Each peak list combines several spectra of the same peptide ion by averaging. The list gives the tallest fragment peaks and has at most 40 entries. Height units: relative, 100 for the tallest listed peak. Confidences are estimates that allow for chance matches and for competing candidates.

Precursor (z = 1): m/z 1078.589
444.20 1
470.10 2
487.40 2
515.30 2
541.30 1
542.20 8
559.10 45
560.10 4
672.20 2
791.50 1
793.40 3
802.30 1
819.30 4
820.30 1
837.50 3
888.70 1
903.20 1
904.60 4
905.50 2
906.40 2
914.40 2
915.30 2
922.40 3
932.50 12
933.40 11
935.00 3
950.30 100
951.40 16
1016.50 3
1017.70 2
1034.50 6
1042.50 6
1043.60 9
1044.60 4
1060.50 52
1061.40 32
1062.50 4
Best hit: REGTDLFLK
Confidence: high
Modified residues: none; Share of listed intensity explained: 35%; Bond coverage: 5 of 8; Protein's organism: Escherichia coli; Residues whose order the peaks leave open: G3-D5, L6-F7
Annotation: b5 (559.10), b5 M+1 (560.10), y7 (793.40), b7 (819.30), b7 M+1 (820.30), y8 (922.40), b8 (932.50), precursor-H2O (1060.50)

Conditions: The sample was sourced from Escherichia coli. For these spectra the fragmentation method was CID. Low-resolution MS/MS; allow 0.5 m/z on fragment masses.